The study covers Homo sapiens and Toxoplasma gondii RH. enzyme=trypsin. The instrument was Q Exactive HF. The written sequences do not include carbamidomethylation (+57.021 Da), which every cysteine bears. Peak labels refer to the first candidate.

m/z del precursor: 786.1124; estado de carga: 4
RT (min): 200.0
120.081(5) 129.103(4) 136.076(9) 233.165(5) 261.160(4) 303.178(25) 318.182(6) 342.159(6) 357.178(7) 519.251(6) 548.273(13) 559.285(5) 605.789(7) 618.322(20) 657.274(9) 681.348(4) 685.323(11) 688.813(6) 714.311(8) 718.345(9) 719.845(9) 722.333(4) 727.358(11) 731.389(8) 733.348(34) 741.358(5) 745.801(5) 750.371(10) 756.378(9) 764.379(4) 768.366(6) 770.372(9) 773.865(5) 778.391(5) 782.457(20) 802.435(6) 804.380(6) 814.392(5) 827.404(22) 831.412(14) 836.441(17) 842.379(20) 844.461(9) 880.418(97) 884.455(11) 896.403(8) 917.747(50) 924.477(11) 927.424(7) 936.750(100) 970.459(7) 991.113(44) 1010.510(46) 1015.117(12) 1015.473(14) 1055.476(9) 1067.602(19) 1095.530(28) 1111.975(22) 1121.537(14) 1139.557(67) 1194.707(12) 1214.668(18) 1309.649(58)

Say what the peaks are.
303.178 y2, 519.251 y4, 618.322 y5, 733.348 y6, 880.418 y7, 1095.530 y9, 548.273 y9++, 605.789 y10++, 719.845 y12++, 842.379 y21+++, 917.747 y23+++, 936.750 y24+++, 991.113 y25+++, 714.311 b7-H2O, 120.081 F immonium, 136.076 Y immonium

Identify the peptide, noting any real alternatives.
1. VAYGPEDEAREVEEELDDSKFDVTDQR	0.99

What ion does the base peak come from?
The identity of the m/z 936.750 peak is y24+++: the last 24 residues (GPEDEAREVEEELDDSKFDVTDQR), charge 3+.

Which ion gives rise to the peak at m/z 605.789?
At m/z 605.789: y10++, corresponding to the last 10 residues (DSKFDVTDQR), charge 2+.

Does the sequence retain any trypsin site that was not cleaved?
Missed after R10 and K20; count 2.